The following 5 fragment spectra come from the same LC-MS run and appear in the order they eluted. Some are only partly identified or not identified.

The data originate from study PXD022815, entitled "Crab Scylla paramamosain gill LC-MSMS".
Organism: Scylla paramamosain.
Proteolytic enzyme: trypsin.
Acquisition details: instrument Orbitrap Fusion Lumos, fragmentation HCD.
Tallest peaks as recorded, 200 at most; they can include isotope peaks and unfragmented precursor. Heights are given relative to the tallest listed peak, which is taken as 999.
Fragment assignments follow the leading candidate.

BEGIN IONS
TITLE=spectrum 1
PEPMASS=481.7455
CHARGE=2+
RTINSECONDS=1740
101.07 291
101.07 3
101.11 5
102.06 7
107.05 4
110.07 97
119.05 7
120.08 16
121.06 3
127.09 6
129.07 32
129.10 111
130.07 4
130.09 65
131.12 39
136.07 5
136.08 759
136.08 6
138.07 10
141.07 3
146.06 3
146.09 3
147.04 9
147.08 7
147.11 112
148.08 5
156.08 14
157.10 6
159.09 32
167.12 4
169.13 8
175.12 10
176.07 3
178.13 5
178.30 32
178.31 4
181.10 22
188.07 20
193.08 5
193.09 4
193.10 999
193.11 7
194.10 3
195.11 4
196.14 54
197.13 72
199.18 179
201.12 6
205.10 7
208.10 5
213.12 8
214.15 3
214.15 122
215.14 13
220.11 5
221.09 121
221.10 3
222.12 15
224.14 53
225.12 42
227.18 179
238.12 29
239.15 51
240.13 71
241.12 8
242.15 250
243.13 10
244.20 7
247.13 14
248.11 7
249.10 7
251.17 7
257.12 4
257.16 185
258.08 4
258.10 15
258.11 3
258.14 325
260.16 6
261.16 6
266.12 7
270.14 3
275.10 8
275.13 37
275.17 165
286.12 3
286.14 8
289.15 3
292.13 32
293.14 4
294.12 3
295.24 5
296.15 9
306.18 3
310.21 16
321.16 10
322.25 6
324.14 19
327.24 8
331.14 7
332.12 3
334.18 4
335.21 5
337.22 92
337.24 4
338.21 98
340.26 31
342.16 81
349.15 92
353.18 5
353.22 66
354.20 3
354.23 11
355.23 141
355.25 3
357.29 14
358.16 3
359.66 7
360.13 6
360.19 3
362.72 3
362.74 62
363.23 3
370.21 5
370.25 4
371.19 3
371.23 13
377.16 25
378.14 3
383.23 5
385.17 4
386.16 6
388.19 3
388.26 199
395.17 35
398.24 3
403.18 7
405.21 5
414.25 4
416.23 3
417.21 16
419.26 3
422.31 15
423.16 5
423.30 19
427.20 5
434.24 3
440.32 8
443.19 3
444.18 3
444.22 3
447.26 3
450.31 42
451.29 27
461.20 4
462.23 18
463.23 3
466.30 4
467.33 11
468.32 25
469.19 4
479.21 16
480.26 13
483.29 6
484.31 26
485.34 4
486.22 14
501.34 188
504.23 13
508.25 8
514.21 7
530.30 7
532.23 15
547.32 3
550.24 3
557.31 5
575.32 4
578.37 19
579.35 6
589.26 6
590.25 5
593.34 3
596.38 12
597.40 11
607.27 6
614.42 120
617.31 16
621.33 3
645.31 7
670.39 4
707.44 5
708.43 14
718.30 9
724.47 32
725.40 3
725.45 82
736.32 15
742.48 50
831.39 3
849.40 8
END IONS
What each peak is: none
Peptide matches: not identified

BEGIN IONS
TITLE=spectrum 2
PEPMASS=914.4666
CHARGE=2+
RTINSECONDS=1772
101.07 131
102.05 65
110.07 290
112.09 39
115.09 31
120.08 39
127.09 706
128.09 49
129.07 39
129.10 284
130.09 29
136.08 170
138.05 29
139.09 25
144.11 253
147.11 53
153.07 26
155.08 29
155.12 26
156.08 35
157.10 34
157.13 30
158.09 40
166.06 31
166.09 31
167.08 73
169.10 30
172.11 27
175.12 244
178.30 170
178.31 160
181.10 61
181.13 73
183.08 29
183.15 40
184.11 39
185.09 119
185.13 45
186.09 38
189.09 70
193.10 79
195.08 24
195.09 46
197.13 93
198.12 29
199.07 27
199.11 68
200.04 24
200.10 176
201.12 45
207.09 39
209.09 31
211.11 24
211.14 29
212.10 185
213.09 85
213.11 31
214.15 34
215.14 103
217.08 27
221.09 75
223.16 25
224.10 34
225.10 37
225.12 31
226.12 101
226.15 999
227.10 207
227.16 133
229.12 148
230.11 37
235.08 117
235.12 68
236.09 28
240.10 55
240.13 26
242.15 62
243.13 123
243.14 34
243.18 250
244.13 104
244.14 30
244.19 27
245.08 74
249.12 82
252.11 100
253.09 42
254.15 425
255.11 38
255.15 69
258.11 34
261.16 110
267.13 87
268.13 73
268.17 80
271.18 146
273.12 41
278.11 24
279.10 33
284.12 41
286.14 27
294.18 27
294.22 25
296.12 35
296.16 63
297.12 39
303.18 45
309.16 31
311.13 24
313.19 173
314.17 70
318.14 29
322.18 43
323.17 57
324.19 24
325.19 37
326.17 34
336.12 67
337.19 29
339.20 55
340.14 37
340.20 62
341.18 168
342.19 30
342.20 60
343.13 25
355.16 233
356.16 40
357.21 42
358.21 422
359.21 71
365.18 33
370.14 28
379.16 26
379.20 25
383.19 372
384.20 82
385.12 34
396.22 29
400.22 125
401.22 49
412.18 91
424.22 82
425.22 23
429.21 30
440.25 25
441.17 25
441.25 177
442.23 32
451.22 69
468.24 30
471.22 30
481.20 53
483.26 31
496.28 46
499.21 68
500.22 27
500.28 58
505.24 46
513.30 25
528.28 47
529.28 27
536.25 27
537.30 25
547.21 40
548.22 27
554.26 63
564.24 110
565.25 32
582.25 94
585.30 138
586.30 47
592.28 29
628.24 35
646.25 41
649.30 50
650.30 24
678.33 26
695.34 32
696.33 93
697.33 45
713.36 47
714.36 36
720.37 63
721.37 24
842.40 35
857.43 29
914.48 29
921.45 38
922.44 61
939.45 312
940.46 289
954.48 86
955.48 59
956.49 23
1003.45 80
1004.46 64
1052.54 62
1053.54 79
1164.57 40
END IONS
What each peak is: y1 +K at 147.11, y2 +N at 261.16, y3 +P at 358.21, y4 +M(+15.99) at 505.24, y5 +S at 592.28, y6 +G at 649.30, y9 +PEQ at 1003.45, b2 +K(+43.01)V at 271.18, b3 +E at 400.22, b4 +L at 513.30, y1-H2O at 129.10, y1-NH3 at 130.09, y2-H2O at 243.14, y2-NH3 at 244.13, y3-H2O at 340.20, y3-NH3 at 341.18, y4-CH4SO at 441.25, y5-CH4SO at 528.28, y6-CH4SO at 585.30, y7-CH4SO at 713.36, y8-CH4SO at 842.40, y9-CH4SO at 939.45, y10-CH4SO at 1052.54, b2-NH3 at 254.15, b3-NH3 at 383.19, b4-NH3 at 496.28, a1 at 144.11, a2 at 243.18, int. QGS-H2O at 255.11, int. QGS at 273.12, int. ELA-H2O at 296.16, int. LAQ at 313.19, int. ELA at 314.17, int. VEL-H2O at 324.19, int. QLP at 339.20, int. VEL at 342.20, int. PEQ at 355.16, int. PEQG at 412.18, int. ELAQ at 442.23, int. QLPE at 468.24, int. PEQGS at 499.21, int. PEQGSM(+15.99) at 646.25, immonium Q at 101.07, immonium E at 102.05, a2 13C at 244.19, b2-NH3 13C at 255.15, y3-NH3 13C at 342.19, int. PEQ 13C at 356.16, y3 13C at 359.21, b3-NH3 13C at 384.20, b3 13C at 401.22, int. PEQGS 13C at 500.22, y5-CH4SO 13C at 529.28, y6-CH4SO 13C at 586.30, y6 13C at 650.30, y7-CH4SO 13C at 714.36, y9-CH4SO 13C at 940.46, y9 13C at 1004.46, y10-CH4SO 13C at 1053.54
Peptide matches:
#1 K(+43.01)VELAQLPEQGSM(+15.99)PNK [90%]
Calculated monoisotopic mass: 1826.9196 Da

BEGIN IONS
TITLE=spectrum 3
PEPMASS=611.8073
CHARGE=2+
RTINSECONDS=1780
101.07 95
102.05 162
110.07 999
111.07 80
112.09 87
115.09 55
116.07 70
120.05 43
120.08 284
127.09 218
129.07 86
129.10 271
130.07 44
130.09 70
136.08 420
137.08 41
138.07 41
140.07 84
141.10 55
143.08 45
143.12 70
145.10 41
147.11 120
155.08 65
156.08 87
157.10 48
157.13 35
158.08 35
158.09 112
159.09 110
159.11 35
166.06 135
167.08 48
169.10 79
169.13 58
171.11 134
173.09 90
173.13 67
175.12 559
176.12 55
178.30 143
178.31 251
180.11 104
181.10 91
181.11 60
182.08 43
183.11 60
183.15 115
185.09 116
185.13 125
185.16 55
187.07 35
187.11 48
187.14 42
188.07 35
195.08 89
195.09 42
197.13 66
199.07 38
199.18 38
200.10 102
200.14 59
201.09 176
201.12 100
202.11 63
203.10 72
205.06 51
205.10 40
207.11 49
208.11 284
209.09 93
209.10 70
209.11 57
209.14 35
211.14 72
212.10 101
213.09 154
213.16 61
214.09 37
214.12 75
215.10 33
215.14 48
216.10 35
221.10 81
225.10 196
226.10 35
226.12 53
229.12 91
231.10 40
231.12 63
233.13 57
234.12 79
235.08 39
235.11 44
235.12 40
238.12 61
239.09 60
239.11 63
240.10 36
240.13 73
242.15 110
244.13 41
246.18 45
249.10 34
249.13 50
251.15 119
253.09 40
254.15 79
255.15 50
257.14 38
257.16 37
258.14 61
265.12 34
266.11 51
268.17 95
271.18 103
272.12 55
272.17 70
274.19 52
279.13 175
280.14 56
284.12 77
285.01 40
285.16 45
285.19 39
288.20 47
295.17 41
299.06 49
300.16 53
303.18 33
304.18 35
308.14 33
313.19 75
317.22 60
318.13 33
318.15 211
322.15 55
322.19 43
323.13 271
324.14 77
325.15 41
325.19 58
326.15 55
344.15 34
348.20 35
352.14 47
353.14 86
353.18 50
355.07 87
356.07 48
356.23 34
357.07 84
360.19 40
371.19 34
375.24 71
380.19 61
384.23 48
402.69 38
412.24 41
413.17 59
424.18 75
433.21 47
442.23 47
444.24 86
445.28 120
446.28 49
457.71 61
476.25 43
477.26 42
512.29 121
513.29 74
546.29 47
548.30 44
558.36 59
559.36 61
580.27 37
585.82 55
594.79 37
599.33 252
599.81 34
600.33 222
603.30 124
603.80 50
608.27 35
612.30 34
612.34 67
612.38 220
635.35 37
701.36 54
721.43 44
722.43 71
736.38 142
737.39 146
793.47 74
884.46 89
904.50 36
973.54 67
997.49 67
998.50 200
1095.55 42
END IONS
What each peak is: y1 +R at 175.12, y2 +V at 274.19, y3 +T at 375.24, y4 +H at 512.29, y5 +S at 599.33, y6 +H at 736.38, y7++ +F at 442.23, y8 +N at 997.49, b2 +QP at 226.12, y1-NH3 at 158.09, y2-NH3 at 257.16, b2-H2O at 208.11, b2-NH3 at 209.09, b3-H2O at 322.15, b3-NH3 at 323.13, a1 at 101.07, int. SHT-H2O at 308.14, int. SHT at 326.15, immonium H at 110.07, immonium R-NH3 at 112.09, immonium F at 120.08, immonium H 13C at 111.07, y1 13C at 176.12, b2-H2O 13C at 209.11, b3-NH3 13C at 324.14, y4 13C at 513.29
Peptide matches:
#1 QPNFHSHTVR [99%]
Calculated monoisotopic mass: 1221.6003 Da | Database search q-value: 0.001

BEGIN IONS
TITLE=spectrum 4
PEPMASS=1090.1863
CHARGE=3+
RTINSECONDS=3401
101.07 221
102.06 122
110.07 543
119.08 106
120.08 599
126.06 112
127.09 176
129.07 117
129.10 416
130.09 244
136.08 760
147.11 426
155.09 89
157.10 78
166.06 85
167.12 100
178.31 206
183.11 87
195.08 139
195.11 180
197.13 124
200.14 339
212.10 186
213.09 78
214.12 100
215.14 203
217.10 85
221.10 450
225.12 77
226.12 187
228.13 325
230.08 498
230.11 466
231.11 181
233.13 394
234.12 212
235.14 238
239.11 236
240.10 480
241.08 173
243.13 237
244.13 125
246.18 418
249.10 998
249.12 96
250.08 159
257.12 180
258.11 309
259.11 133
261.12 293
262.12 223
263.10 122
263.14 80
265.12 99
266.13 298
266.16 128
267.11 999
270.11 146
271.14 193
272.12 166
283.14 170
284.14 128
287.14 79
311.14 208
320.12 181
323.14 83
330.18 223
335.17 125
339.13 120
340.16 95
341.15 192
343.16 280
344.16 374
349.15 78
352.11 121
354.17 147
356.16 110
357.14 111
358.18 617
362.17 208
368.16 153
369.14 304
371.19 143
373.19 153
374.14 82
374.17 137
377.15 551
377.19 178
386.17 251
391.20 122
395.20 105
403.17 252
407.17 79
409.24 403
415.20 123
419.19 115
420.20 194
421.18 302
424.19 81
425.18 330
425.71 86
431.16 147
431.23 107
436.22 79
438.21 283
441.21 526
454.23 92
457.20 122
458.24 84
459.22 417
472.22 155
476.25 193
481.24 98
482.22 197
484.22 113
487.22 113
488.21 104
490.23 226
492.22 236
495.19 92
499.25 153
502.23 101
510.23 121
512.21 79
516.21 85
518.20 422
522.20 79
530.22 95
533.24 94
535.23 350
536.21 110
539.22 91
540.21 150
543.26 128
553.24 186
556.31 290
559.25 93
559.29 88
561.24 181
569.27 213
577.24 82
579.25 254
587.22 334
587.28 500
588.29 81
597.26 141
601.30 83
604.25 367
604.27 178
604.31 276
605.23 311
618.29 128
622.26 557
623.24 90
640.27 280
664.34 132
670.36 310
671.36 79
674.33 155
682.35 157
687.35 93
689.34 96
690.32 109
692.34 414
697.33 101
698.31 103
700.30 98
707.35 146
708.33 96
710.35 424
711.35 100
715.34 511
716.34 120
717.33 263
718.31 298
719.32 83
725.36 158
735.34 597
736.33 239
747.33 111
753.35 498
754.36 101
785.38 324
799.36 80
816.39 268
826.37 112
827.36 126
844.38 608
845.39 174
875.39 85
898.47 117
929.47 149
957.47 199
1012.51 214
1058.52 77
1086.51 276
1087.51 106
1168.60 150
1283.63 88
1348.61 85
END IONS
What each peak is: y1 +K at 147.11, y2 +V at 246.18, y3 +Y at 409.24, y4 +F at 556.31, y5 +N at 670.36, y6 +D at 785.38, y7 +I at 898.47, y8 +N at 1012.51, y10 +GV at 1168.60, y11 +D at 1283.63, b2 +EH at 267.11, b3 +K(+43.01) at 438.21, b4 +D at 553.24, b5 +S at 640.27, b6 +L at 753.35, b7++ +P at 425.71, y1-H2O at 129.10, y1-NH3 at 130.09, b2-H2O at 249.10, b3-H2O at 420.20, b3-NH3 at 421.18, b4-H2O at 535.23, b4-NH3 at 536.21, b5-H2O at 622.26, b5-NH3 at 623.24, b6-H2O at 735.34, b6-NH3 at 736.33, b23-NH3++ at 1348.61, a1 at 102.06, a2 at 239.11, a6 at 725.36, int. GVN at 271.14, int. DGV at 272.12, int. FDG at 320.12, int. NID at 343.16, int. PYT-H2O at 344.16, int. K(+43.01)DS-H2O at 356.16, int. PPY at 358.18, int. PYT at 362.17, int. QQE-H2O at 368.16, int. QEL at 371.19, int. K(+43.01)DS at 374.17, int. DNF at 377.15, int. QQE at 386.17, int. FDGV at 419.19, int. HK(+43.01)D at 424.19, int. NFY at 425.18, int. NIDN at 457.20, int. PPYT at 459.22, int. TQQE at 487.22, int. PYTQ at 490.23, int. QQEL at 499.25, int. DNFY at 540.21, int. PPYTQ at 587.28, int. PYTQQ at 618.29, int. PPYTQQ at 715.34, int. PYTQQE at 747.33, immonium Q at 101.07, immonium H at 110.07, immonium F at 120.08, immonium Y at 136.08, int. PPYTQ 13C at 588.29, y5 13C at 671.36, int. PPYTQQ 13C at 716.34, b6 13C at 754.36
Peptide matches:
#1 EHK(+43.01)DSLPPYTQQELEFDGVNIDNFYVK [40%]

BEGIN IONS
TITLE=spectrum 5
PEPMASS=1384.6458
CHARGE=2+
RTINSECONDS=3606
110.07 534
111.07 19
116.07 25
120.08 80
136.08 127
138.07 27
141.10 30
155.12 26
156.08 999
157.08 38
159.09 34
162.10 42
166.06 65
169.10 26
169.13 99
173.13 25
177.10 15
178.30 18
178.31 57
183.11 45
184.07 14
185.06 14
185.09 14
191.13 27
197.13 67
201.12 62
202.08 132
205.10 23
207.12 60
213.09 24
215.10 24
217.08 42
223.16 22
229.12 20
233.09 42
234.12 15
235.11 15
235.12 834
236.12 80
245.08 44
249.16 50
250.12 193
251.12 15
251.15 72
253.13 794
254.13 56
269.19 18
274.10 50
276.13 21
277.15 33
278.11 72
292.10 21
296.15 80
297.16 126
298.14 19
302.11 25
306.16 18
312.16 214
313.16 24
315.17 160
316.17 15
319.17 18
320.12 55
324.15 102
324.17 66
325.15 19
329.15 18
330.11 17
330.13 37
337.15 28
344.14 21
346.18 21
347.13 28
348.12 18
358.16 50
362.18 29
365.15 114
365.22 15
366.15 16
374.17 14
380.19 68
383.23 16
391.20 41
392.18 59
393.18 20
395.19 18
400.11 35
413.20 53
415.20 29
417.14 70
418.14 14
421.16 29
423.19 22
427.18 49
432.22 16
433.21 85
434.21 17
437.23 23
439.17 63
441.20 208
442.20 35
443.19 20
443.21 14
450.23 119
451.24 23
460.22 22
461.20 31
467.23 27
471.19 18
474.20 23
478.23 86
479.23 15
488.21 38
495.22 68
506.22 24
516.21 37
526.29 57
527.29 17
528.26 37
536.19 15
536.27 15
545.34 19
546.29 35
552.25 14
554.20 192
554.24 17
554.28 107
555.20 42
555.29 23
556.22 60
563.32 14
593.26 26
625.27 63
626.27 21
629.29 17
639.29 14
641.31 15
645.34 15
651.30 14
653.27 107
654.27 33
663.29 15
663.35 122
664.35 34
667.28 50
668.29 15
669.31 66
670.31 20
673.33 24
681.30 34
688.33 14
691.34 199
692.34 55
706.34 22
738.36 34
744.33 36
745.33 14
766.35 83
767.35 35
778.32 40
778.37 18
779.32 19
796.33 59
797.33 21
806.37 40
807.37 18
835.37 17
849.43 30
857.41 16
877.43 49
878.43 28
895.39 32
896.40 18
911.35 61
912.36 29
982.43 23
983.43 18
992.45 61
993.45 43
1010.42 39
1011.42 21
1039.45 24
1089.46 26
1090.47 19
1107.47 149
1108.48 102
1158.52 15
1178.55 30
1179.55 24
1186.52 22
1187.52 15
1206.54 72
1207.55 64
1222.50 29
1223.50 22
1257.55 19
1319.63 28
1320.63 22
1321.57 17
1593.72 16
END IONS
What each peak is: y1 +H at 156.08, y2 +P at 253.13, y3 +A at 324.17, y5 +GF at 528.26, y7 +SE at 744.33, y8 +I at 857.41, b2 +LS at 201.12, b3 +N at 315.17, b4 +Y at 478.23, b6 +LD at 706.34, y1-H2O at 138.07, y2-H2O at 235.12, y3-H2O at 306.16, y6-H2O at 639.29, b2-H2O at 183.11, b3-H2O at 297.16, b3-NH3 at 298.14, b4-H2O at 460.22, b4-NH3 at 461.20, b6-H2O at 688.33, a2 at 173.13, a4 at 450.23, int. SEG at 274.10, int. GFA at 276.13, int. DPV at 312.16, int. DDV at 330.13, int. VDE at 344.14, int. SNY-H2O at 347.13, int. DEL at 358.16, int. ELH-H2O at 362.18, int. SNY at 365.15, int. ELH at 380.19, int. NYL at 391.20, int. YLD at 392.18, int. WDD at 417.14, int. DPVD at 427.18, int. LHW at 437.23, int. HWD at 439.17, int. PVDE at 441.20, int. DDVI at 443.21, int. DELH at 495.22, int. NYLD at 506.22, int. WDDV at 516.21, int. LHWD at 552.25, int. HWDD at 554.20, int. PVDEL at 554.28, int. PVDELH at 691.34, immonium H at 110.07, immonium F at 120.08, immonium Y at 136.08, immonium W at 159.09, immonium H 13C at 111.07, y1 13C at 157.08, y2-H2O 13C at 236.12, y2 13C at 254.13, int. DPV 13C at 313.16, b3 13C at 316.17, int. SNY 13C at 366.15, int. WDD 13C at 418.14, int. PVDE 13C at 442.20, a4 13C at 451.24, b4 13C at 479.23, int. HWDD 13C at 555.20, int. PVDEL 13C at 555.29, int. PVDELH 13C at 692.34, y7 13C at 745.33
Peptide matches:
#1 LSNYLDPVDELHWDDVISEGFAPH [30%]